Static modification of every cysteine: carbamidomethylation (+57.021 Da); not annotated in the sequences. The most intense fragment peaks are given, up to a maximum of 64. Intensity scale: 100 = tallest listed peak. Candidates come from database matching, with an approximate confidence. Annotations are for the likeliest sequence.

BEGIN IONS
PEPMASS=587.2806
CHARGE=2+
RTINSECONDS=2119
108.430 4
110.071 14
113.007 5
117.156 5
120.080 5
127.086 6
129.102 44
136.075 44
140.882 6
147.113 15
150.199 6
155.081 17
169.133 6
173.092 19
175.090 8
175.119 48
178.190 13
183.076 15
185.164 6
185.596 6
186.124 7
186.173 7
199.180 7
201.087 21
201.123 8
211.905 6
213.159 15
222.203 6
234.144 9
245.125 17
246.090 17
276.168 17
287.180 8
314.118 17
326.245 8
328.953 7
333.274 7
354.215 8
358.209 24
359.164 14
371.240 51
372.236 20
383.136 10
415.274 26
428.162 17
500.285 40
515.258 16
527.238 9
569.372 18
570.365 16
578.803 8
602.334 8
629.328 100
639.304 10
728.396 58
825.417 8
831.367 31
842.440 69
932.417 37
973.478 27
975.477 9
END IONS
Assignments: 175.119 is y1 +R | 371.240 is y3 +PV | 500.285 is y4 +E | 629.328 is y5 +E | 728.396 is y6 +V | 842.440 is y7 +N | 973.478 is y8 +M | 201.087 is b2 +EA | 354.215 is y3-NH3 | 825.417 is y7-NH3 | 183.076 is b2-H2O | 314.118 is b3-H2O | 428.162 is b4-H2O | 173.092 is a2 | 246.090 is internal MN
Candidates:
1. EAMNVEEPVR (prob. 99%)
Modifications: none | Elemental formula: C48H80N14O18S | Calculated mass: 1172.5496 Da | Error: -2.5 ppm | Share of listed intensity explained: 46% | Bonds covered: 7 of 9 | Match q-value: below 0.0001 | Protein match: Tyrosine-protein phosphatase non-receptor type 13 (PTPN13, Q12923)

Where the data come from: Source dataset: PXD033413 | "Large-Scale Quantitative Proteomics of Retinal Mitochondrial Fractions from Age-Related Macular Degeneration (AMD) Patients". The analysed material came from Homo sapiens. Sample conditions: material: retinal pigment epithelium, organelle-enriched fraction; clinical group: no AMD (Minnesota Grading System stage 1). The protease used was trypsin. Instrument for these spectra: Orbitrap Fusion Lumos.